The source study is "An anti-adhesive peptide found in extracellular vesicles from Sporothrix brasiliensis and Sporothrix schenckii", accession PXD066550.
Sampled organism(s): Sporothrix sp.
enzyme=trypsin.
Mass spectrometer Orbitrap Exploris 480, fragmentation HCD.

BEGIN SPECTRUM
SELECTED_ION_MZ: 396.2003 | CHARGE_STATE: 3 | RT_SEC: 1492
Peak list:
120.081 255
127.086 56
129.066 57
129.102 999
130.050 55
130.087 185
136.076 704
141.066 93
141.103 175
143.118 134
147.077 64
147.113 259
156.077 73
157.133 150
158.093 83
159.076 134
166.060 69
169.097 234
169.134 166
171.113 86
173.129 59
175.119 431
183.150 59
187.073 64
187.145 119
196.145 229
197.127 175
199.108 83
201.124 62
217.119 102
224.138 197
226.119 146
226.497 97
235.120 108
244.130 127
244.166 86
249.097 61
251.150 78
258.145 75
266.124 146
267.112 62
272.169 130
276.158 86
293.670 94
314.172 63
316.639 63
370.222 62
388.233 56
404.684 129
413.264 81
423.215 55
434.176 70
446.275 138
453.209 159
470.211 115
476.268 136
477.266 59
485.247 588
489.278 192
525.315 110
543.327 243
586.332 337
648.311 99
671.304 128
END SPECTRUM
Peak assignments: 129.102 (y1-H2O), 130.087 (y1-NH3), 141.103 (a2), 147.113 (y1), 169.097 (b2), 258.145 (y2-H2O), 276.158 (y2), 404.684 (y6^2+), 453.209 (y7^2+), 671.304 (y5)
Suggested sequence: PALPHHEEEK (confidence 90%)
Modified residues: none
Molecular formula: C52H79N15O17
Calculated monoisotopic mass: 1185.5778 Da
Precursor mass error: +1.0 ppm
Intensity explained: 25%
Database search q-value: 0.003
Neutral mass: 1185.579 Da
Cleavage: one end was not made by the enzyme
Order not fixed by the main ion series: P1-A2, H6-E8